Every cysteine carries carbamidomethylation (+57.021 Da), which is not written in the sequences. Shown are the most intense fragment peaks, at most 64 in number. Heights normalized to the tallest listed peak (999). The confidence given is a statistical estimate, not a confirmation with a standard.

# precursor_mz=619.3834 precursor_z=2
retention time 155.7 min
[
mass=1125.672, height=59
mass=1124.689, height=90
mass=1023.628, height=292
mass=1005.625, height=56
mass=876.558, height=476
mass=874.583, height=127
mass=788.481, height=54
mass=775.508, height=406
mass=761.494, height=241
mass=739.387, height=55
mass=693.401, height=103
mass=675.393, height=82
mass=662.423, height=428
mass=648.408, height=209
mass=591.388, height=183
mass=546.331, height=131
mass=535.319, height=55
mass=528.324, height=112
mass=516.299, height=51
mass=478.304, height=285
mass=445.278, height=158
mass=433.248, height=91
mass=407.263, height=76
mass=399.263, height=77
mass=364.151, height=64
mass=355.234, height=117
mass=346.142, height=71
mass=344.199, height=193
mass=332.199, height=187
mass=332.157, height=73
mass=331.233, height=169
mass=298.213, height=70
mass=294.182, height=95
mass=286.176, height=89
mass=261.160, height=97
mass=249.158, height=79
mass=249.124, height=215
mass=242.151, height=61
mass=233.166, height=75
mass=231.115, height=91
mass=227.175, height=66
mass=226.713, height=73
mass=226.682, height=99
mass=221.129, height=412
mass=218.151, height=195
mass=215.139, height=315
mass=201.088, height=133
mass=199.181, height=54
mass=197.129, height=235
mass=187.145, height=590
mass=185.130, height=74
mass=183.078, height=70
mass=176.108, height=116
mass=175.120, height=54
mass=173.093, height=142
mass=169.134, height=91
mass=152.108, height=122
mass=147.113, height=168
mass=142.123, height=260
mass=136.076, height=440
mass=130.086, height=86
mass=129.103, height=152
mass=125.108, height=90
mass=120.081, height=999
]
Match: LTFTLALFIAK
Probability correct: 0.99
Precursor error: +3.3 ppm
Backbone bonds with an ion: 9 of 10
Protein: Nucleolar pre-ribosomal-associated protein 1 (URB1, O60287)
Location: 1726-1736
Species: Homo sapiens
Measured neutral mass: 1236.752 Da
Order not shown by the fragments: L1-T2
Fragment matches: y1 147.11 | y2 218.15 | y3 331.23 | y4 478.30 | y5 591.39 | y6 662.42 | y7 775.51 | y8 876.56 | y9 1023.63 | b2 215.14 | y1-H2O 129.10 | y1-NH3 130.09 | y9-H2O 1005.63 | b2-H2O 197.13 | b3-H2O 344.20 | a2 187.15 | LA internal 185.13 | TF-CO internal 221.13 | TF-H2O internal 231.12 | LF-CO internal 233.17 | TF internal 249.12 | LF internal 261.16 | TLA internal 286.18 | LAL internal 298.21 | ALF internal 332.20 | TLAL internal 399.26 | FTLA internal 433.25 | imm(F) 120.08

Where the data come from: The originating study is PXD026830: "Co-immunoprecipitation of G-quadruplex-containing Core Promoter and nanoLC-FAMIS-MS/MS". This sample is of Homo sapiens origin. Experimental condition: strain: HEK293T; material: nuclear extract; extract: pull-down with biotinylated G4-containing core promoter DNA; treatment: TMPyP4; dose: 20 µM. Peptides were generated by digestion with trypsin. The fragmentation method was HCD, and the measurements were made on Orbitrap Exploris 480.